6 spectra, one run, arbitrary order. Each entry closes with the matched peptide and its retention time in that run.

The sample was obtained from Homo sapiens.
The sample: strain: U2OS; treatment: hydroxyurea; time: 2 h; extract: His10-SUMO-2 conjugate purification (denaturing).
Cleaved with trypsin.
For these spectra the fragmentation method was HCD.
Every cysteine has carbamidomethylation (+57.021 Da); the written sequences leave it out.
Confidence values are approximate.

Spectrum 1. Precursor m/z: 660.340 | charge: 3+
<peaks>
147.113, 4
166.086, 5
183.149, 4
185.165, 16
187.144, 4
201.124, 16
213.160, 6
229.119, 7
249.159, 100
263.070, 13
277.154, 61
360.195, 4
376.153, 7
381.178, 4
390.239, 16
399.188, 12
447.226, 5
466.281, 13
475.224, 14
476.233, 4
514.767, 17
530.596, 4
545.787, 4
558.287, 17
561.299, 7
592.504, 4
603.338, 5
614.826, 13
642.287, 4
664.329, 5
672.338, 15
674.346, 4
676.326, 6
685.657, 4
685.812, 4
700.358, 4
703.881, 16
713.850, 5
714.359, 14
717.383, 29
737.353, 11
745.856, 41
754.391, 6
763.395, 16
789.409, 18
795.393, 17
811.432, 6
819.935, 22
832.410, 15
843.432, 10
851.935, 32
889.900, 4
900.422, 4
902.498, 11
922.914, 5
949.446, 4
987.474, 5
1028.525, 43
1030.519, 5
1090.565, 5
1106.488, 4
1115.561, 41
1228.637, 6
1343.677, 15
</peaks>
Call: YILVM(ox)DISPVDNHRYK
Confidence in the match: 99%
Not ruled out: none close
Peak labels: a2 (249.159), b2 (277.154), y8 (1028.525), y12 2+ (745.856), y9 (1115.561), y14 2+ (851.935), y5 (717.383), y14-CH4SO 2+ (819.935), y9 2+ (558.287), y13 2+ (795.393), y8 2+ (514.767), internal IS (201.124), internal LV-CO (185.165), y13-CH4SO 2+ (763.395), b3 (390.239), y11 2+ (672.338), y6 (832.410), y11 (1343.677), internal LVM(ox)D (475.224), y10 2+ (614.826), y3 (466.281), internal M(ox)D (263.070), internal SPVD (399.188), y12-NH3 2+ (737.353), y14-NH3 2+ (843.432), internal M(ox)DI (376.153), internal LV (213.160), y10 (1228.637), b9-H2O (1030.519), y4 (603.338), y5-NH3 (700.358), internal LVM(ox) (360.195), y1 (147.113), y13 3+ (530.596)
Looks chimeric with: DISTILDEERK, charge 2, m/z 659.85; its peaks: b2 (229.119), y4 (561.299), y5 (676.326), y6 (789.409), y7 (902.498)
Elution time: 53.7 minutes

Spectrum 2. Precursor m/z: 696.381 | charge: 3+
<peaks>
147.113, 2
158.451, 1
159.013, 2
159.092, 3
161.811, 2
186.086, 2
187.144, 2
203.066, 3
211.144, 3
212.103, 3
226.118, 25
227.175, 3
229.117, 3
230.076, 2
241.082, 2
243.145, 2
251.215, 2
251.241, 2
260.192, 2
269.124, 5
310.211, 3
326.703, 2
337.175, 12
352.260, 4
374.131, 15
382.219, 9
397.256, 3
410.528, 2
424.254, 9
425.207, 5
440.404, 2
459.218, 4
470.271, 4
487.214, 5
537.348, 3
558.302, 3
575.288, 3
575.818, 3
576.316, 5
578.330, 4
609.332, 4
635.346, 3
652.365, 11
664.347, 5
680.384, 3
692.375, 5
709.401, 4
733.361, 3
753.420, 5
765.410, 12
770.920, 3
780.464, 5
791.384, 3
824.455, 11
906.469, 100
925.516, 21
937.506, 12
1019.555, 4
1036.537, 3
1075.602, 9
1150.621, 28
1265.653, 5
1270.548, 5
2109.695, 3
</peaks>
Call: (carb)-NKPIVNIDPQTAELNHLK
Confidence in the match: 99%
Not ruled out: none close
Peak labels: y10 (1150.621), y8 (925.516), b8 (937.506), y7 (824.455), internal PIVNID (652.365), internal PIVN (424.254), y11 (1265.653), b2-NH3 (269.124), b6-NH3 (692.375), y6 (753.420), b6 (709.401), b5-NH3 (578.330), y9-NH3 (1036.537), y10 2+ (575.818), y3 (397.256), internal PIV (310.211), y1 (147.113), y2 (260.192)
Elution time: 59.7 minutes

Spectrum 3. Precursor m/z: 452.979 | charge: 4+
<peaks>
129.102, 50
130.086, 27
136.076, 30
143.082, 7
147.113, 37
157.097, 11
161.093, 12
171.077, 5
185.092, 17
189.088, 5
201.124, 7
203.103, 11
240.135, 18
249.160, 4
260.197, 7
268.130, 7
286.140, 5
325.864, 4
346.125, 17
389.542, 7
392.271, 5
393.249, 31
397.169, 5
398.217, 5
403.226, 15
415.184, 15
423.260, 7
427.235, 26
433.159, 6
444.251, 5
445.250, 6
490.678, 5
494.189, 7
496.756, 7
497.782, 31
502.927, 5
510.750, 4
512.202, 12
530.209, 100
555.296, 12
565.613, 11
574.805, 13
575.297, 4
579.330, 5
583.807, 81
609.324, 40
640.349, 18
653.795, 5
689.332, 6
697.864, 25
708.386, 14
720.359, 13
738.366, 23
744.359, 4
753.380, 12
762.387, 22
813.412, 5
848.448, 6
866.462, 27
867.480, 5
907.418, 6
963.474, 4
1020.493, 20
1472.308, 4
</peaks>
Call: PSTEDLGDKKEGEYIK
Confidence in the match: 99%
Not ruled out: none close
Peak labels: b5 (530.209), y10 2+ (583.807), y1-H2O (129.102), y5 (609.324), y1 (147.113), y8 2+ (497.782), immonium Y (136.076), y7 (866.462), y1-NH3 (130.086), y11 3+ (427.235), y12 2+ (697.864), y6 (738.366), y13 2+ (762.387), y11 2+ (640.349), b2 (185.092), internal TED (346.125), b4 (415.184), y6-H2O (720.359), y10-H2O 2+ (574.805), b5-H2O (512.202), y9 2+ (555.296), y13-H2O 2+ (753.380), internal ST-CO (161.093), a2 (157.097), y10 3+ (389.542), y2 (260.197), y3 (423.260), b3-H2O (268.130), internal STED (433.159), y7-H2O (848.448), b4-H2O (397.169), internal ST (189.088), internal ST-H2O (171.077), b3 (286.140), y10-NH3 2+ (575.297)
Elution time: 33.1 minutes

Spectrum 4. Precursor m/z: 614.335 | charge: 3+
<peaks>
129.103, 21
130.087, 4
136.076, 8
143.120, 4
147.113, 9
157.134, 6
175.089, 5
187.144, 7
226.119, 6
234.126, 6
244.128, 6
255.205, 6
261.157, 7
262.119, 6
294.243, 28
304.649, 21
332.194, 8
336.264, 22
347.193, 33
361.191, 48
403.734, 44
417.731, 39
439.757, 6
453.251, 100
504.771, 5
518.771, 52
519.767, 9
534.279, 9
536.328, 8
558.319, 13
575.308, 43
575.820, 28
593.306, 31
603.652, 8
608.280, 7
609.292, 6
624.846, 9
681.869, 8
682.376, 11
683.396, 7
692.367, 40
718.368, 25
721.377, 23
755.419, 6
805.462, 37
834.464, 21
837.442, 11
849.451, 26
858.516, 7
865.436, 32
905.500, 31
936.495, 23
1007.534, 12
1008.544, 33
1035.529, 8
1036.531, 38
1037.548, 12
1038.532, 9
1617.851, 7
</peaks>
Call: HGRQELLAMLVNFANK
Confidence in the match: 99%
Not ruled out: none close
Peak labels: b8 2+ (453.251), b9 2+ (518.771), b6 2+ (361.191), b10 2+ (575.308), y6 (692.367), b7 2+ (417.731), b9 (1036.531), y7 (805.462), a9 (1008.544), b8 (905.500), y5 (593.306), y8 (936.495), b6 (721.377), b5 2+ (304.649), y1-H2O (129.103), b7 (834.464), y9 (1007.534), b12 2+ M+1 (682.376), y1 (147.113), b11 2+ (624.846), y3 (332.194), b12 2+ (681.869), b5 (608.280), y2 (261.157), internal NF (262.119), y2-NH3 (244.128), y1-NH3 (130.087)
Elution time: 75.8 minutes

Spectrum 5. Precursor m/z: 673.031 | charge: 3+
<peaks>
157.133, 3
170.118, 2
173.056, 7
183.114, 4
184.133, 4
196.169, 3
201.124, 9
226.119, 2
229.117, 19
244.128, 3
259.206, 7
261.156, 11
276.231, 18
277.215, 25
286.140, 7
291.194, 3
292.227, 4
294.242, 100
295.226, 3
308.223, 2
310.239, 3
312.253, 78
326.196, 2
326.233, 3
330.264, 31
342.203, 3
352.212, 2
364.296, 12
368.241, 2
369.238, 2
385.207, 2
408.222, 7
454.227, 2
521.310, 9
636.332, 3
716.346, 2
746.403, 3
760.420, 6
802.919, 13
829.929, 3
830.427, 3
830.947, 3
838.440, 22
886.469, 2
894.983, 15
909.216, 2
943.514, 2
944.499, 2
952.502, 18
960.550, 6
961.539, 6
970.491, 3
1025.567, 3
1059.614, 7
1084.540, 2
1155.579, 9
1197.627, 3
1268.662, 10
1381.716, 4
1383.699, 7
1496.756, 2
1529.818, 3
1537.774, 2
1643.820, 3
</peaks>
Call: IDIANTLREQVQDLFNK
Confidence in the match: 99%
Not ruled out: none close
Peak labels: y14 2+ (838.440), b2 (229.117), y16 2+ (952.502), y15 2+ (894.983), y13 2+ (802.919), y2 (261.156), a2 (201.124), y4 (521.310), y3 (408.222), b12 (1381.716), b3 (342.203), y14-NH3 2+ M+1 (830.427), y5 (636.332), y14-NH3 2+ (829.929), y2-NH3 (244.128), y15-NH3 2+ (886.469), b13 (1496.756)
Elution time: 90.9 minutes

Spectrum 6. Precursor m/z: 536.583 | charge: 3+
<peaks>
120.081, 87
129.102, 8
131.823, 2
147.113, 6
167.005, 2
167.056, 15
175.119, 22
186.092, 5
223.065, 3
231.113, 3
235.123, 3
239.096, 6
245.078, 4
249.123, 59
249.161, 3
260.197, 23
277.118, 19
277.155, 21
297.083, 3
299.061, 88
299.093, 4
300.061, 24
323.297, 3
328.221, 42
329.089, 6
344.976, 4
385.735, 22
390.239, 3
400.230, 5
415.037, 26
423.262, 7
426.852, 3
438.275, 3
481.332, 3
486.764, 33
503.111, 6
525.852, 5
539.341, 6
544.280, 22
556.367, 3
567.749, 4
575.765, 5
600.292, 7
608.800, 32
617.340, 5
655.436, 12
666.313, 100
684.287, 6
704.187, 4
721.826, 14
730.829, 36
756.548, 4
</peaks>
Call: FEDEDSDDVPRKR
Confidence in the match: 99%
Not ruled out: none close
Peak labels: y11 2+ (666.313), immonium F (120.081), a2 (249.123), y5 2+ (328.221), y12 2+ (730.829), y8 2+ (486.764), y10 2+ (608.800), y6 2+ (385.735), y1 (175.119), y9 2+ (544.280), b2 (277.118), y12-H2O 2+ (721.826), y5 (655.436), y10-NH3 2+ (600.292), y4-NH3 (539.341), internal ED (245.078), y4 (556.367)
Elution time: 24.5 minutes